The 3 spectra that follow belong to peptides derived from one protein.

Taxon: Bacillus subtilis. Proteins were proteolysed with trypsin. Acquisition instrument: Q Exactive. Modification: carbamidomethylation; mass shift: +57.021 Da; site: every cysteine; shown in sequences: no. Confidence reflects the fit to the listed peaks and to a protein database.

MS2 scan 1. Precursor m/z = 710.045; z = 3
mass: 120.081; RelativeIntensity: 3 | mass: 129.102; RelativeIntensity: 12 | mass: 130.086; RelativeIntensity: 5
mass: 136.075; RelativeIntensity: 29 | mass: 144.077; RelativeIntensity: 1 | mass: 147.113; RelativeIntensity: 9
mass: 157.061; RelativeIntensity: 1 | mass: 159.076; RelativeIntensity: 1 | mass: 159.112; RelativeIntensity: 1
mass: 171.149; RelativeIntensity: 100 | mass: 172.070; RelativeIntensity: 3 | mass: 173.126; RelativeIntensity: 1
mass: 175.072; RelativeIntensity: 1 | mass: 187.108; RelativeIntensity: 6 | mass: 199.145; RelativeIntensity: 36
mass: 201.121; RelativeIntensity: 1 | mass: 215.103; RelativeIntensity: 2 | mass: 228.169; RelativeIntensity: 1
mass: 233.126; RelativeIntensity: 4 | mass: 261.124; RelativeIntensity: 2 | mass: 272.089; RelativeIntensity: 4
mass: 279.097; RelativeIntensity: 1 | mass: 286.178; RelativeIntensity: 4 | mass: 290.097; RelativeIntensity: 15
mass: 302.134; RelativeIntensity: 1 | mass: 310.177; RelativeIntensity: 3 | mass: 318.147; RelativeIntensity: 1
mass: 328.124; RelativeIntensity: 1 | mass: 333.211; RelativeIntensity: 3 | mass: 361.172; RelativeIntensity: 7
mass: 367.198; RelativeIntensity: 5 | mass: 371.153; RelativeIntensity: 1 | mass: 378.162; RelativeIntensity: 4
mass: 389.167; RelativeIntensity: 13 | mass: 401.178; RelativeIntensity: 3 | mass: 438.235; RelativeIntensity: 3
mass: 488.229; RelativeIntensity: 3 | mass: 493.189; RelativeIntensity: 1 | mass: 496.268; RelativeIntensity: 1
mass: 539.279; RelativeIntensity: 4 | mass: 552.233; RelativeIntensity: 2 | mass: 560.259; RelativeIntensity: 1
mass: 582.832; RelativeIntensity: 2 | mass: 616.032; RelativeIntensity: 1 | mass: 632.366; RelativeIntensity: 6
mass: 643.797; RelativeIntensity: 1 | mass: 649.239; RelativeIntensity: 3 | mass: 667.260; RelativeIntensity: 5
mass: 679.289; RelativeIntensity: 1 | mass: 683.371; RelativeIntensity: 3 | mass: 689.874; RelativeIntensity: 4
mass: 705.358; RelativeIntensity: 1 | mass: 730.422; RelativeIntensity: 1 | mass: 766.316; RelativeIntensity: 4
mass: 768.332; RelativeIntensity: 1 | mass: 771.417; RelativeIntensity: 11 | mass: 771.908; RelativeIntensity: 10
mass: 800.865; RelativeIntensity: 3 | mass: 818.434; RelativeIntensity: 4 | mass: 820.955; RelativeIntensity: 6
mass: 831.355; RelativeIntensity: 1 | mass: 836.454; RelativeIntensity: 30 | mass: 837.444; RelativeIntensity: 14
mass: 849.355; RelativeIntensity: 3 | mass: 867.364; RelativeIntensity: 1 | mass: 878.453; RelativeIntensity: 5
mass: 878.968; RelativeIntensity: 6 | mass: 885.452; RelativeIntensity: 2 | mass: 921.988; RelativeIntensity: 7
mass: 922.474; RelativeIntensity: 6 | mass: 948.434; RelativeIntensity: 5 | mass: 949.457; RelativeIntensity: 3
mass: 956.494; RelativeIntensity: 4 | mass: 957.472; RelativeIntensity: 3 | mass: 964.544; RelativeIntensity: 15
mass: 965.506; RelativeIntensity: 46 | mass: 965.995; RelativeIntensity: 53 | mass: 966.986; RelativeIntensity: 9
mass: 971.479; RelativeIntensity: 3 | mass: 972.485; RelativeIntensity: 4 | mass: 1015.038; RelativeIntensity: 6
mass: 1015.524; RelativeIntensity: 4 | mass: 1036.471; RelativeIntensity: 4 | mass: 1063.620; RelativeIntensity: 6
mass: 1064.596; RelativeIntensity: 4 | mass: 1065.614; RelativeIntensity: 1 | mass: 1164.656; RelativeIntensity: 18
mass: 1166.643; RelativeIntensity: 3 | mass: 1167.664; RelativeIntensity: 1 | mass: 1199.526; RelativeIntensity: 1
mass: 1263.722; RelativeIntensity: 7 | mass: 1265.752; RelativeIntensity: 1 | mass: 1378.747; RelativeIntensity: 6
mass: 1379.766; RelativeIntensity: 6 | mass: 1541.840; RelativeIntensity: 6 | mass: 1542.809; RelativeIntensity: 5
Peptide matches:
1. VVSSDVYDVTVKPSITAGYK - 99%
Ion assignments: 171.15 a2; 965.51 y18++; 199.15 b2; 836.45 y8; 136.08 immonium Y; 1164.66 y11; 964.54 y9; 290.10 internal SSD; 837.44 b16-NH3++; 389.17 internal VSSD; 129.10 y1-H2O; 771.42 y14++; 147.11 y1; 921.99 y17++; 1263.72 y12; 1063.62 y10; 820.96 y15++; 1541.84 y14; 1015.04 y19++; 1378.75 y13; 187.11 internal VS; 632.37 y12++; 367.20 y3; 878.45 y16++; 130.09 y1-NH3; 539.28 y5; 956.49 y18-H2O++; 286.18 b3; 818.43 y8-H2O; 689.87 y13++; 272.09 internal SSD-H2O; 488.23 b5; 310.18 y2; 438.24 y4; 215.10 internal DV; 582.83 y11++; 279.10 internal YD; 159.11 internal VS-CO; 175.07 internal SS; 302.13 internal SDV; 157.06 internal SS-H2O; 228.17 internal VK

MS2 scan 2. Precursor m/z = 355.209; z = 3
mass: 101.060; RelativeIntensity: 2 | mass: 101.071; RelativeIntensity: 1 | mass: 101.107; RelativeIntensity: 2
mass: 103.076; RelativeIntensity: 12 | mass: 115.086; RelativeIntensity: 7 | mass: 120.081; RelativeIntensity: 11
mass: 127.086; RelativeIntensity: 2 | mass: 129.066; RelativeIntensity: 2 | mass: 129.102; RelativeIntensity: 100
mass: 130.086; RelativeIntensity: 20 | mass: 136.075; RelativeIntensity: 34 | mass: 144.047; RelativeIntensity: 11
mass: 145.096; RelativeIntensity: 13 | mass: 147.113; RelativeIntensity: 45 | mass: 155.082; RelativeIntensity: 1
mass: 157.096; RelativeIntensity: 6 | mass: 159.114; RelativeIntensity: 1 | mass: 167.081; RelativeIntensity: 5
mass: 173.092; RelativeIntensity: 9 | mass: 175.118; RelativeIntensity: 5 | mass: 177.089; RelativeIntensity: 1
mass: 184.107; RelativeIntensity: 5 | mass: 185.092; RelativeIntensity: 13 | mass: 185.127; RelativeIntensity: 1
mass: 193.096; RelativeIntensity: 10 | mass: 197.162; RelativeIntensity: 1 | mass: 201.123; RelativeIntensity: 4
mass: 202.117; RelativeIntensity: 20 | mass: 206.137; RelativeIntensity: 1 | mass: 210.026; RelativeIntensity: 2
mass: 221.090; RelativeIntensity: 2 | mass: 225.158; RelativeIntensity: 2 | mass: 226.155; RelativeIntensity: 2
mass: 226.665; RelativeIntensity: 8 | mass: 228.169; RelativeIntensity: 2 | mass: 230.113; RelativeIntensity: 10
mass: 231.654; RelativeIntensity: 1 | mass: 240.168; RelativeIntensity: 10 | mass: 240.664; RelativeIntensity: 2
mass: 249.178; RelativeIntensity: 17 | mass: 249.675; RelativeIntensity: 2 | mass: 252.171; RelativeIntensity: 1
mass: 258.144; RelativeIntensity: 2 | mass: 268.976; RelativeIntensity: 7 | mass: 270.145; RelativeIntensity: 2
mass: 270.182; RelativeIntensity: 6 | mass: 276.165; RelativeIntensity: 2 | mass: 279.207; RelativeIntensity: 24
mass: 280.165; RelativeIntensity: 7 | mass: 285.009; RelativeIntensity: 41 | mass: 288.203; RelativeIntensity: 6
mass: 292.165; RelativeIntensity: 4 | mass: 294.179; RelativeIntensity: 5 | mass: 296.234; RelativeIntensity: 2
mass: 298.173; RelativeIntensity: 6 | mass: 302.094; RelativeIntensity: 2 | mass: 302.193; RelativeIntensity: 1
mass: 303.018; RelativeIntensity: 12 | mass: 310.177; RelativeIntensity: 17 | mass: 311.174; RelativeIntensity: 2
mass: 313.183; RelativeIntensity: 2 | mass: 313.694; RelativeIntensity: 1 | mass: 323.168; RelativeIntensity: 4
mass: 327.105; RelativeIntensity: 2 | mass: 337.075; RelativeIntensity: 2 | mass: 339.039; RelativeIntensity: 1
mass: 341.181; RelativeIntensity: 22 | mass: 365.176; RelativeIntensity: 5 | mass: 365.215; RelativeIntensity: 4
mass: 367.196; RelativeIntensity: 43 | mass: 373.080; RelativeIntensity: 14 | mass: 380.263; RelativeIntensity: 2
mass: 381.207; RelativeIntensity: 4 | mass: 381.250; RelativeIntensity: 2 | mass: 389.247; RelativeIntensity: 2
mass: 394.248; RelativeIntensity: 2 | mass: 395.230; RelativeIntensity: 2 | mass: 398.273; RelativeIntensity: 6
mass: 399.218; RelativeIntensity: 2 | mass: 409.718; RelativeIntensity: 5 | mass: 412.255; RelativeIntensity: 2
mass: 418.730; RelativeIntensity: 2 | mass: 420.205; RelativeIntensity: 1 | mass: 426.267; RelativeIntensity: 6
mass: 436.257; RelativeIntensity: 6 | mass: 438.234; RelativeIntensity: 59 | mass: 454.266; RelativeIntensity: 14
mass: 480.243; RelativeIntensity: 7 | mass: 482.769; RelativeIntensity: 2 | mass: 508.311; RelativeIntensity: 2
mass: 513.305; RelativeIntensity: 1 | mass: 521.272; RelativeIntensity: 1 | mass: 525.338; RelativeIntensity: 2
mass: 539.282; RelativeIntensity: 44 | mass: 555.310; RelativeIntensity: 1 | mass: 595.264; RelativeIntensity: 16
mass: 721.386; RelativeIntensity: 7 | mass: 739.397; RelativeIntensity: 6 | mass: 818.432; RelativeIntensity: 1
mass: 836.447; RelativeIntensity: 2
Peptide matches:
1. VKPSITAGYK - 99%
Ion assignments: 129.10 y1-H2O; 438.23 y4; 147.11 y1; 539.28 y5; 367.20 y3; 136.08 immonium Y; 130.09 y1-NH3; 310.18 y2; 230.11 internal TAG; 721.39 y7-H2O; 280.17 internal PSI-H2O; 298.17 internal PSI; 426.27 internal KPSI; 739.40 y7; 409.72 y8-H2O++; 292.17 y2-H2O; 228.17 b2; 508.31 b5-NH3; 418.73 y8++; 836.45 y8; 394.25 b4-H2O; 412.26 b4; 525.34 b5; 270.15 y5++; 101.11 immonium K; 395.23 b4-NH3; 482.77 y9++; 521.27 y5-H2O; 818.43 y8-H2O; 313.69 b6++

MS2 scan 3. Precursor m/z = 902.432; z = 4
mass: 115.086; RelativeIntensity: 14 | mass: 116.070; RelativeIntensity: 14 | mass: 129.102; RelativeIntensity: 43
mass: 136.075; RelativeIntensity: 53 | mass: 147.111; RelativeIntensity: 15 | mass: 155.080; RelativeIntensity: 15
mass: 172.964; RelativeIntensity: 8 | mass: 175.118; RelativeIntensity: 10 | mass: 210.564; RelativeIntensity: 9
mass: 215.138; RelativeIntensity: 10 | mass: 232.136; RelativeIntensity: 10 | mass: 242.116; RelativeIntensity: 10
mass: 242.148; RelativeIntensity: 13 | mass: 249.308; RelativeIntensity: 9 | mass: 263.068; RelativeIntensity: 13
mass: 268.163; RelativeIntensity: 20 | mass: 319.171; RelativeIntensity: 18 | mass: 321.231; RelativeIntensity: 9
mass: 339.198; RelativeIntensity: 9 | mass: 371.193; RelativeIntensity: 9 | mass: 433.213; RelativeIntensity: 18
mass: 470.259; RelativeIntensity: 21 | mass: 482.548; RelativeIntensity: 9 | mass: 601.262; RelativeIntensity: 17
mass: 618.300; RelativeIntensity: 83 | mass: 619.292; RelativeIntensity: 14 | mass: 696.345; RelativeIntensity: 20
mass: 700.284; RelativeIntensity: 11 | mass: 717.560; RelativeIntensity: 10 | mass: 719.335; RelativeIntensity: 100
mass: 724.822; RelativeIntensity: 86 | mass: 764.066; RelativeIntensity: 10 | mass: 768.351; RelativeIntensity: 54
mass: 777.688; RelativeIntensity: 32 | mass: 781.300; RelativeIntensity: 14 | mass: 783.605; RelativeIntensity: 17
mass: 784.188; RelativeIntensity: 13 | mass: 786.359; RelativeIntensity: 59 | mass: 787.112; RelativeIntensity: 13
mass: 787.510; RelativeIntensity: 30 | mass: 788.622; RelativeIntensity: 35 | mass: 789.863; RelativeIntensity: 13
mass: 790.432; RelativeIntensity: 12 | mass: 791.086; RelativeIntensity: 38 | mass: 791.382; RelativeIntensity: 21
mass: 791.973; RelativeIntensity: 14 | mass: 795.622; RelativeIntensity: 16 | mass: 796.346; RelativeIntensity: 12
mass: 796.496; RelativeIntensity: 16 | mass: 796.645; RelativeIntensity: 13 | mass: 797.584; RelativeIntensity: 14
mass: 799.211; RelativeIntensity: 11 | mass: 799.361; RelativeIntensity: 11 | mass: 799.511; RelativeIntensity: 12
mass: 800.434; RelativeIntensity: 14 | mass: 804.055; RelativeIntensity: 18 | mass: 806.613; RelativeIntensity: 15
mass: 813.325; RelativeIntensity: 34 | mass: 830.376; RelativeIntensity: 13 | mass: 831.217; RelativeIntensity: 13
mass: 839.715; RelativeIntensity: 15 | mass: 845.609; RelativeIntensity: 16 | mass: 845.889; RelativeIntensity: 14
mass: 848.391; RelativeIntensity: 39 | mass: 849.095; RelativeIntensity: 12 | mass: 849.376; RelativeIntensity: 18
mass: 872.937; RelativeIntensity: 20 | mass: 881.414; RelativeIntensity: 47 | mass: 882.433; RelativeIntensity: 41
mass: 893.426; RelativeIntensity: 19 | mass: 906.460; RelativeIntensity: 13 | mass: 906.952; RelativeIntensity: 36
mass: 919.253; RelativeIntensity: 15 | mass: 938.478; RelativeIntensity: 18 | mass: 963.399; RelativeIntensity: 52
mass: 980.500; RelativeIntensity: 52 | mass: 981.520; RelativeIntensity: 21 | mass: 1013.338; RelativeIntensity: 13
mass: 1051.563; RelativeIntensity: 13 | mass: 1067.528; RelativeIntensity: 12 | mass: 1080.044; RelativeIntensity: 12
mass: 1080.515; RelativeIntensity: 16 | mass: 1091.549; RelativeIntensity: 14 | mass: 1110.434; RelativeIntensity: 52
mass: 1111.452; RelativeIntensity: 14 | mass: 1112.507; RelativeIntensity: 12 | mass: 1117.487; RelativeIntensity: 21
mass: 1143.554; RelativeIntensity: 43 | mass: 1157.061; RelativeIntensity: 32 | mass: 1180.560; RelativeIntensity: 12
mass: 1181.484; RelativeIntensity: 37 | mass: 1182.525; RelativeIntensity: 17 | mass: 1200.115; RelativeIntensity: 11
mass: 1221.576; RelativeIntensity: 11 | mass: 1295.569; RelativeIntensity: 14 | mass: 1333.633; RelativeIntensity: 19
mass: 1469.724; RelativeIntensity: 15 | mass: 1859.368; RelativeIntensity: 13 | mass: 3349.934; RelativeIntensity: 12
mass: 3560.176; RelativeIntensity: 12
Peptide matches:
1. VDKDFYLVYIQSKPDPYSPGLAM(ox)DETGQNSGR - 99%
Ion assignments: 719.34 y7; 724.82 y14++; 618.30 y6; 768.35 b6; 136.08 immonium Y; 963.40 y9; 980.50 b8; 1110.43 y10; 1143.55 b9; 848.39 y8; 1181.48 y11; 1157.06 b20++; 1117.49 y11-CH4SO; 268.16 internal PGL; 433.21 y4; 319.17 y3; 601.26 y6-NH3; 800.43 b13++; 830.38 y8-H2O; 906.46 b15++; 242.15 internal GLA; 1080.04 b18++; 175.12 y1; 232.14 y2; 339.20 internal PGLA

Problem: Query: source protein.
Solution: Bacillopeptidase F (bpr, P16397).

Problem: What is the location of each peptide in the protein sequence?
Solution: VVSSDVYDVTVKPSITAGYK (620-639), VKPSITAGYK (630-639), VDKDFYLVYIQSKPDPYSPGLAMDETGQNSGR (1094-1125).

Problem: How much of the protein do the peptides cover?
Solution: Of 1433 residues, they cover 52 (4%).